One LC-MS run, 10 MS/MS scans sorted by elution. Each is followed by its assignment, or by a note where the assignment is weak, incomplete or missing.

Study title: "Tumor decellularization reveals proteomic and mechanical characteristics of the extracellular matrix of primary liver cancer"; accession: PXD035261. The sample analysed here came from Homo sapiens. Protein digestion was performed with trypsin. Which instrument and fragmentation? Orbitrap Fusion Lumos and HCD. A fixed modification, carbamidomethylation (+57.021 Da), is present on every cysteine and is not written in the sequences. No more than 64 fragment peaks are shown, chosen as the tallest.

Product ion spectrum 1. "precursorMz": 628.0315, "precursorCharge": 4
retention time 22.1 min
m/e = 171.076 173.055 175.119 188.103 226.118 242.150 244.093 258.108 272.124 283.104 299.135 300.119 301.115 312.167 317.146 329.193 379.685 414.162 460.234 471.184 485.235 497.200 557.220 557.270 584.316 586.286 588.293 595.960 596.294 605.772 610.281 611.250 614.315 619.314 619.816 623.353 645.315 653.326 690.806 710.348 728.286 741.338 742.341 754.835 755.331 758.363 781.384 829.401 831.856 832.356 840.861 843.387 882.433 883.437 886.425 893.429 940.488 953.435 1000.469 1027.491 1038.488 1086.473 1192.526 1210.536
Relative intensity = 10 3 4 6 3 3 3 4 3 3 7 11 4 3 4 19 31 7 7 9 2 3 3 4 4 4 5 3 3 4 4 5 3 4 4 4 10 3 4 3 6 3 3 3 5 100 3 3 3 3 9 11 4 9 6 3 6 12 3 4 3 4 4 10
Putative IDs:
1. GDAGP(ox)AGPKGEP(ox)GSP(ox)GENGAP(ox)GQMGPR (prob. 0.55)
2. GDAGPAGP(ox)KGEP(ox)GSP(ox)GENGAP(ox)GQMGPR (prob. 0.15)
Positional isomers that this scan does not fully resolve.
Peak assignments (best match): 175.119: y1+, 329.193: y3+, 460.234: y4+, 588.293: y5+, 645.315: y6+, 758.363: y7+, 379.685: y7++, 829.401: y8+, 886.425: y9+, 1000.469: y10+, 173.055: b2+, 244.093: b3+, 301.115: b4+, 414.162: b5+, 953.435: b11+, 1210.536: b14+, 605.772: b14++, 690.806: b16++, 755.331: b17++, 840.861: b19++, 312.167: y3-NH3+, 741.338: y7-NH3+, 283.104: b4-H2O+, 1192.526: b14-H2O+, 831.856: b19-H2O++, 171.076: internal-GP(ox), 226.118: internal-AGP, 258.108: internal-P(ox)GS, 299.135: internal-P(ox)GQ, 300.119: internal-GEP(ox), 471.184: internal-P(ox)GENG, 557.220: internal-P(ox)GSP(ox)GE, 832.356: b19-H2O++ iso1

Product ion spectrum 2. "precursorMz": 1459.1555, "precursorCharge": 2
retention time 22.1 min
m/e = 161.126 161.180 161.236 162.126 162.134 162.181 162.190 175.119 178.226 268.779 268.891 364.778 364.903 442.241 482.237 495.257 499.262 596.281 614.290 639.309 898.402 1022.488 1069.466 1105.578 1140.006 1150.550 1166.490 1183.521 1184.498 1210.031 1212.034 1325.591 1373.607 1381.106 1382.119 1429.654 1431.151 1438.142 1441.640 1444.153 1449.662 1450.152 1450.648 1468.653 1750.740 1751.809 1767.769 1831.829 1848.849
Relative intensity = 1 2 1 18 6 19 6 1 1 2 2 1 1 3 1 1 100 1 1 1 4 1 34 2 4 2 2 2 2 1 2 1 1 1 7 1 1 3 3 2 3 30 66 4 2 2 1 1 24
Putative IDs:
1. GPP(ox)GAVGSP(ox)GVNGAP(ox)GEAGRDGNP(ox)GNDGPP(ox)GR (prob. 0.35)
Peak assignments: 175.119: y1+, 442.241: y4+, 499.262: y5+, 614.290: y6+, 898.402: y9+, 1069.466: y11+, 1184.498: y12+, 1468.653: y15+, 1767.769: y18+, 1140.006: y24++, 1183.521: y25++, 1212.034: y26++, 1325.591: y29++, 1382.119: y30++, 495.257: b6+, 639.309: b8+, 1022.488: b12+, 1150.550: b14+, 1449.662: b17+, 1848.849: b21+, 1210.031: b27++, 482.237: y5-NH3+, 596.281: y6-H2O+, 1166.490: y12-H2O+, 1750.740: y18-NH3+, 1373.607: y30-NH3++, 1831.829: b21-NH3+, 1450.152: prec-H2O++, 1450.648: prec-NH3++

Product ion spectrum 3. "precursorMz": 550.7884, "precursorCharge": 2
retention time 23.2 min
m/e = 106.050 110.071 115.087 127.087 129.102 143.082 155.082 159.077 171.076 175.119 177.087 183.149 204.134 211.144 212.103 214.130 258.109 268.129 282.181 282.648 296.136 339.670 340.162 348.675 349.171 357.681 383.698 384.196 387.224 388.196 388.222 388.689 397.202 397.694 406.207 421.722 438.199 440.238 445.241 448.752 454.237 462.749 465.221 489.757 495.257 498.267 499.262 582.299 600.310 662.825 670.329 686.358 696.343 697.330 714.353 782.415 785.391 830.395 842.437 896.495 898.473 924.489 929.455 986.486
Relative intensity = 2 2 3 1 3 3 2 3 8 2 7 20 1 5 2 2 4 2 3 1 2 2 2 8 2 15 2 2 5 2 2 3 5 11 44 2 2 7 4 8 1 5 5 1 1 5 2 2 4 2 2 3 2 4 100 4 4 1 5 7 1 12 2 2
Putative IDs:
1. GRPTSTNPIAS (prob. 0.99)
Peak assignments: 106.050: y1+, 177.087: y2+, 387.224: y4+, 214.130: b2+, 499.262: b5+, 600.310: b6+, 714.353: b7+, 357.681: b7++, 406.207: b8++, 924.489: b9+, 462.749: b9++, 498.267: b10++, 159.077: y2-H2O+, 582.299: b6-H2O+, 696.343: b7-H2O+, 697.330: b7-NH3+, 348.675: b7-H2O++, 349.171: b7-NH3++, 397.202: b8-H2O++, 397.694: b8-NH3++, 454.237: b9-NH3++, 489.757: b10-NH3++, 686.358: a7+, 896.495: a9+, 183.149: internal-PI-CO, 211.144: internal-PI, 212.103: internal-NP, 282.181: internal-PIA

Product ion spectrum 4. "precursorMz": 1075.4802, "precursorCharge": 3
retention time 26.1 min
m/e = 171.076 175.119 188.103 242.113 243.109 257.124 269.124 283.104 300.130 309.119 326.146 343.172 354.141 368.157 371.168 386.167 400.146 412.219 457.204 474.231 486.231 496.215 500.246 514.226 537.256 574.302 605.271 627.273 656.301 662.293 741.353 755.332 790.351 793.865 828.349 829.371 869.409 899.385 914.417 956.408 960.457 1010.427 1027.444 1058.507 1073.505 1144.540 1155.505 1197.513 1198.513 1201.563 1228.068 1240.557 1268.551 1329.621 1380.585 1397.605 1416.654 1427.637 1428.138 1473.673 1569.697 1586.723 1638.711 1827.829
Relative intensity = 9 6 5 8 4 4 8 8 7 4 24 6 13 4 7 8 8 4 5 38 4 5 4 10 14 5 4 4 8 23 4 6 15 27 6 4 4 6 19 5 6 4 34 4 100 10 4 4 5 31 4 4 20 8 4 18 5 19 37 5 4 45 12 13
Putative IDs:
1. GANGAP(ox)GNDGAKGDAGAP(ox)GAP(ox)GSQGAP(ox)GLQGMP(ox)GER (prob. 0.70)
Peak assignments: 175.119: y1+, 474.231: y4+, 605.271: y5+, 662.293: y6+, 790.351: y7+, 960.457: y9+, 1073.505: y10+, 537.256: y10++, 1144.540: y11+, 1201.563: y12+, 1329.621: y13+, 1416.654: y14+, 1473.673: y15+, 1586.723: y16+, 793.865: y16++, 1827.829: y19+, 914.417: y19++, 1228.068: y27++, 1427.637: y31++, 243.109: b3+, 300.130: b4+, 371.168: b5+, 1198.513: b14+, 1397.605: b17+, 1638.711: b20+, 343.172: y3-H2O+, 457.204: y4-NH3+, 1569.697: y16-NH3+, 283.104: b4-NH3+, 354.141: b5-NH3+, 1380.585: b17-NH3+, 171.076: internal-P(ox)G, 242.113: internal-GAP(ox), 257.124: internal-QGA, 386.167: internal-P(ox)GSQ, 400.146: internal-P(ox)GND, 412.219: internal-P(ox)GLQ, 514.226: internal-P(ox)GSQGA, 1428.138: y31++ iso1

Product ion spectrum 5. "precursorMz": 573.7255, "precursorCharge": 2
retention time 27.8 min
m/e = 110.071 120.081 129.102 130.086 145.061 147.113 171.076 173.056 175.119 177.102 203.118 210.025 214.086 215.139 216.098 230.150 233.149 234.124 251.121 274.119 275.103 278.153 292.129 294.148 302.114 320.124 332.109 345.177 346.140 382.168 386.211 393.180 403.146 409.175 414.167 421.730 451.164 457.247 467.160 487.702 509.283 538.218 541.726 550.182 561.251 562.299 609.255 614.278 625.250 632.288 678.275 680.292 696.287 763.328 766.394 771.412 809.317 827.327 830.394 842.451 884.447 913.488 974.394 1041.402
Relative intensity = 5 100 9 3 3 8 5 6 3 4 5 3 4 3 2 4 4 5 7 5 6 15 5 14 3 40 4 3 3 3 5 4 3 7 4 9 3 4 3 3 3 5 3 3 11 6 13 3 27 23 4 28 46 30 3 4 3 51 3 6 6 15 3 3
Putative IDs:
1. DGFMASEDM(ox)K (prob. 0.99)
Peak assignments: 147.113: y1+, 294.148: y2+, 409.175: y3+, 538.218: y4+, 625.250: y5+, 696.287: y6+, 827.327: y7+, 414.167: y7++, 974.394: y8+, 487.702: y8++, 173.056: b2+, 320.124: b3+, 451.164: b4+, 129.102: y1-H2O+, 130.086: y1-NH3+, 230.150: y2-CH4SO+, 345.177: y3-CH4SO+, 561.251: y5-CH4SO+, 632.288: y6-CH4SO+, 678.275: y6-H2O+, 763.328: y7-CH4SO+, 809.317: y7-H2O+, 382.168: y7-CH4SO++, 302.114: b3-H2O+, 145.061: a2+, 292.129: a3+, 541.726: prec-CH4SO++, 332.109: internal-SED, 403.146: internal-ASED, 120.081: Imm-F

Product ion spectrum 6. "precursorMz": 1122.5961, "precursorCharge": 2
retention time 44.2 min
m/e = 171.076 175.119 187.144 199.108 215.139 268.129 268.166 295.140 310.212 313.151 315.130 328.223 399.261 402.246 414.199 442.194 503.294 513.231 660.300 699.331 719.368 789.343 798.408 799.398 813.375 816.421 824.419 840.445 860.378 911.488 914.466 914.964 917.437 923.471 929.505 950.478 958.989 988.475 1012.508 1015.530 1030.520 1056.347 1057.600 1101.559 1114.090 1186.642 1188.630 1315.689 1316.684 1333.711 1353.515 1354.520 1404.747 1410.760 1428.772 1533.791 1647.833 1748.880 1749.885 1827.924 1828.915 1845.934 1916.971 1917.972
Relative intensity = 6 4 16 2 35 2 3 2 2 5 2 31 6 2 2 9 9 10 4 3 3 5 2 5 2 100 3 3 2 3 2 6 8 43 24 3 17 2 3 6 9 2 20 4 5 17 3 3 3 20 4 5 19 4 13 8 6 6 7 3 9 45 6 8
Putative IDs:
1. TLLAPTNEAFEKIPSETLNR (prob. 0.99)
Peak assignments: 175.119: y1+, 402.246: y3+, 503.294: y4+, 719.368: y6+, 816.421: y7+, 929.505: y8+, 1057.600: y9+, 1186.642: y10+, 1333.711: y11+, 1404.747: y12+, 1533.791: y13+, 1647.833: y14+, 824.419: y14++, 1748.880: y15+, 1845.934: y16+, 923.471: y16++, 1916.971: y17+, 958.989: y17++, 1015.530: y18++, 215.139: b2+, 328.223: b3+, 399.261: b4+, 840.445: b8+, 911.488: b9+, 1315.689: b12+, 1428.772: b13+, 798.408: y7-H2O+, 799.398: y7-NH3+, 1316.684: y11-NH3+, 1827.924: y16-H2O+, 1828.915: y16-NH3+, 914.466: y16-H2O++, 914.964: y16-NH3++, 950.478: y17-NH3++, 310.212: b3-H2O+, 1410.760: b13-H2O+, 187.144: a2+, 1114.090: prec-NH3++, 199.108: internal-PT, 295.140: internal-PTN-H2O, 313.151: internal-PTN, 315.130: internal-NEA, 442.194: internal-PTNE, 513.231: internal-PTNEA, 660.300: internal-PTNEAF, 1749.885: y15+ iso1, 1917.972: y17+ iso1

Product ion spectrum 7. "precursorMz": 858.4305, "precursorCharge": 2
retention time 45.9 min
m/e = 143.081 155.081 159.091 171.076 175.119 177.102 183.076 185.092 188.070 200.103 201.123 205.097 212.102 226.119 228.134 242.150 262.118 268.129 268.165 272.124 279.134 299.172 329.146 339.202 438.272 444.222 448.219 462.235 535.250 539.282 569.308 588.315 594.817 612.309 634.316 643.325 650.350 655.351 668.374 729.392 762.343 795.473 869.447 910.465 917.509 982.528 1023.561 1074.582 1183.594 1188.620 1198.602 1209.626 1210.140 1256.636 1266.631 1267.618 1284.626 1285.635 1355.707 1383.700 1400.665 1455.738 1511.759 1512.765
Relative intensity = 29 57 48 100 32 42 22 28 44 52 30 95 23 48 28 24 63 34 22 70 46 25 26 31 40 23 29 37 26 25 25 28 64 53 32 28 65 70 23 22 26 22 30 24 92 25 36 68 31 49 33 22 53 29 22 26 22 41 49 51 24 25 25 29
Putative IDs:
1. AQEGLRPGTLCTVAGW (prob. 0.99)
Peak assignments: 205.097: y1+, 262.118: y2+, 200.103: b2+, 329.146: b3+, 655.351: b6+, 910.465: b9+, 1023.561: b10+, 1183.594: b11+, 1284.626: b12+, 1383.700: b13+, 1511.759: b15+, 183.076: b2-NH3+, 1266.631: b12-H2O+, 1267.618: b12-NH3+, 634.316: b12-NH3++, 1256.636: a12+, 1355.707: a13+, 228.134: internal-VAG, 159.091: Imm-W, 1512.765: b15+ iso1

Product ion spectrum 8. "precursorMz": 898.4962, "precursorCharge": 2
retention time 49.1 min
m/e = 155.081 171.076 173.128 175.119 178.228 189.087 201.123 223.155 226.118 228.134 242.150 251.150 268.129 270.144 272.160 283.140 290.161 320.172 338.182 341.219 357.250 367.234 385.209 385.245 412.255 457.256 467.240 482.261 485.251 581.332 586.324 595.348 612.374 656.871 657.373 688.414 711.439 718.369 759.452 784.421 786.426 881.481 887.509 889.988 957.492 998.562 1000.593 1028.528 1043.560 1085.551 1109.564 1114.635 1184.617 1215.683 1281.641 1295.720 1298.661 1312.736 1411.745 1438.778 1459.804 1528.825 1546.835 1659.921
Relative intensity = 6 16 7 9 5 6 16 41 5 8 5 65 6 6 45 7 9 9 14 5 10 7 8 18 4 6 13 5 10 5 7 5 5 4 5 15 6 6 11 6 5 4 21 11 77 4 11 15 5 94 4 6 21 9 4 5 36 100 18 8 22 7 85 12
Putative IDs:
1. SLAILNVGAPAAGMNAAVR (prob. 0.99)
Peak assignments: 175.119: y1+, 718.369: y7+, 957.492: y10+, 1028.528: y11+, 1085.551: y12+, 1184.617: y13+, 1298.661: y14+, 1411.745: y15+, 201.123: b2+, 272.160: b3+, 385.245: b4+, 612.374: b6+, 711.439: b7+, 1281.641: y14-NH3+, 367.234: b4-H2O+, 595.348: b6-NH3+, 173.128: a2+, 357.250: a4+, 889.988: prec-NH3++, 226.118: internal-GAP, 228.134: internal-VGA, 242.150: internal-AAV, 341.219: internal-ILN, 412.255: internal-AILN

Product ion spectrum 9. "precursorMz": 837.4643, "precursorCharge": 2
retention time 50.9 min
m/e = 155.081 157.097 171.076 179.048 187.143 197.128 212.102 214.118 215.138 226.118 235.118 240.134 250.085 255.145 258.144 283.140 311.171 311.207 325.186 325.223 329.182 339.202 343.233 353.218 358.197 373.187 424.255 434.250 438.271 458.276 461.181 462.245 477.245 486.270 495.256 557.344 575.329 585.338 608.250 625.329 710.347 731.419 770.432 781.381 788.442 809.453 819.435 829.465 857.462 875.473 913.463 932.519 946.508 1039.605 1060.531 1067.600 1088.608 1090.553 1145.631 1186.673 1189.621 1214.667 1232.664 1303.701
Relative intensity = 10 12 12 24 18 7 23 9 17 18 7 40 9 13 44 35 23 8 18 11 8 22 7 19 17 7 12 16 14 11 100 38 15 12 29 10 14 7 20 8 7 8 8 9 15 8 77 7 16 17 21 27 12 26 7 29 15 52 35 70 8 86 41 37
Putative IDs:
1. GVTIASGGVLPNIHPEL (prob. 0.99)
Peak assignments: 358.197: y3+, 495.256: y4+, 819.435: y7+, 932.519: y8+, 1088.608: y10+, 1145.631: y11+, 1232.664: y12+, 1303.701: y13+, 157.097: b2+, 258.144: b3+, 477.245: y4-H2O+, 240.134: b3-H2O+, 353.218: b4-H2O+, 424.255: b5-H2O+, 625.329: b8-H2O+, 214.118: internal-GGV, 325.186: internal-LPN, 329.182: internal-IASG, 438.271: internal-LPNI, 462.245: internal-PNIH

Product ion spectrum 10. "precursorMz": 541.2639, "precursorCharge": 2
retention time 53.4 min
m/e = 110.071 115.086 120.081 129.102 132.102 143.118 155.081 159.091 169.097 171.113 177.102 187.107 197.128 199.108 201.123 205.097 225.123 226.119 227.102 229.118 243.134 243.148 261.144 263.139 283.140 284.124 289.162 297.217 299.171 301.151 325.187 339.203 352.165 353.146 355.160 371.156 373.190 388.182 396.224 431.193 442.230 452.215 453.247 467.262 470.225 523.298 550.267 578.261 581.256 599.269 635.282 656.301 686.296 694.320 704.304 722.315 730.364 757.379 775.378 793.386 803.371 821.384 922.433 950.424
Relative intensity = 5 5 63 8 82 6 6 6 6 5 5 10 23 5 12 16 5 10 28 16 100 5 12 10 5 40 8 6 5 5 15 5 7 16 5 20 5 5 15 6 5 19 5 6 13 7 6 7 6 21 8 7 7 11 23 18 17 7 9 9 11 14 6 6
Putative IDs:
1. FGFPEGSVEL (prob. 0.99)
Peak assignments: 132.102: y1+, 261.144: y2+, 730.364: y7+, 205.097: b2+, 352.165: b3+, 578.261: b5+, 635.282: b6+, 722.315: b7+, 821.384: b8+, 950.424: b9+, 243.134: y2-H2O+, 704.304: b7-H2O+, 803.371: b8-H2O+, 177.102: a2+, 550.267: a5+, 694.320: a7+, 793.386: a8+, 922.433: a9+, 169.097: internal-SV-H2O, 187.107: internal-SV, 199.108: internal-PE-CO, 201.123: internal-VE-CO, 227.102: internal-PE, 229.118: internal-VE, 284.124: internal-PEG, 371.156: internal-PEGS, 431.193: internal-GFPE, 470.225: internal-PEGSV, 599.269: internal-PEGSVE, 120.081: Imm-F